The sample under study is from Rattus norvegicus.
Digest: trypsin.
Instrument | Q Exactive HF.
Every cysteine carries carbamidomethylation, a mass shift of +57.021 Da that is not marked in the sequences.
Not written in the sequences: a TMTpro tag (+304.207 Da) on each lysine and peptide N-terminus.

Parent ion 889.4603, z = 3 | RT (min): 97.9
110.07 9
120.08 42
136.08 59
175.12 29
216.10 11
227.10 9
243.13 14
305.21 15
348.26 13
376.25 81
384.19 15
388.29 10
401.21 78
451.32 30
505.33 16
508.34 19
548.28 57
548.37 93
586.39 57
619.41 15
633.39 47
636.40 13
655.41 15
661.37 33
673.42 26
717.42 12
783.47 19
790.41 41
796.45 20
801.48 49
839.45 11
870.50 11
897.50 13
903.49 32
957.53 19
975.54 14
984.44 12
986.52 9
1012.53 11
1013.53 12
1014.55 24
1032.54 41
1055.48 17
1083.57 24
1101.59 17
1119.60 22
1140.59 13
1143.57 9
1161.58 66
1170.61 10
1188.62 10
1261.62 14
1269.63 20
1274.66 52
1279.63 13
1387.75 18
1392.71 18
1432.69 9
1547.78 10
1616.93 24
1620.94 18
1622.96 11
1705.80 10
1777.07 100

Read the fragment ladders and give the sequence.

A precursor at m/z 889.4603 with charge 3+ means a neutral mass of 2665.359 Da.

y series read C-terminus first; origin at water plus a proton (19.018):
y1 175.12: +156.10 = R
y3 401.21: +226.09 = a gap (could be E + P, in either order)
y4 548.28: +147.07 = F
y5 661.37: +113.09 = L/I
y6 790.41: +129.04 = E
y7 903.49: +113.08 = L/I
y8 1032.54: +129.05 = E
y9 1161.58: +129.04 = E
y10 1274.66: +113.08 = L/I
y11 1387.75: +113.09 = L/I
y12 1547.78: +160.03 = C(+57.02)
Spacing between the final y ion and MH+: 1118.59 = residues left unassigned

b series | from N-terminus | start H+ (1.007):
b1 376.25: +375.24 = A with the terminal +304.21
b3 586.39: +210.14 = a gap (could be L/I + P, in either order)
b4 673.42: +87.03 = S
b5 801.48: +128.06 = Q
b7 975.54: +174.06 = tentatively S + S
b9 1119.60: +144.06 = a gap (could be G + S, in either order)
b10 1279.63: +160.03 = C(+57.02)
b11 1392.71: +113.08 = L/I

So far the sequence reads A(210.14 Da)SQ(174.06 Da)(144.06 Da)CLLEELELF(226.09 Da)R, with masses in place of the unread parts. L = Leu or Ile.

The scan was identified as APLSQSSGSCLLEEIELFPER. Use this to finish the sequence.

210.14: PL, 210.137 by calculation
174.06: SS, 174.064 by calculation
144.06: GS, 144.053 by calculation
226.09: PE, 226.095 by calculation
Total: 2665.359 Da calculated, 2665.359 Da from the precursor.

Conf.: 99%
Ion assignments: 120.08 [immonium F], 175.12 [y1], 216.10 [internal SQ], 227.10 [internal PE], 243.13 [internal LE], 305.21 [intact tag], 348.26 [a1], 376.25 [b1], 384.19 [y3-NH3], 401.21 [y3], 548.28 [y4], 586.39 [b3], 655.41 [b4-H2O], 661.37 [y5], 673.42 [b4], 783.47 [b5-H2O], 790.41 [y6], 801.48 [b5], 870.50 [b6-H2O], 903.49 [y7], 957.53 [b7-H2O], 975.54 [b7], 1014.55 [b8-H2O], 1032.54 [y8], 1101.59 [b9-H2O], 1119.60 [b9], 1143.57 [y9-H2O], 1161.58 [y9], 1261.62 [b10-H2O], 1274.66 [y10], 1279.63 [b10], 1387.75 [y11], 1392.71 [b11], 1547.78 [y12]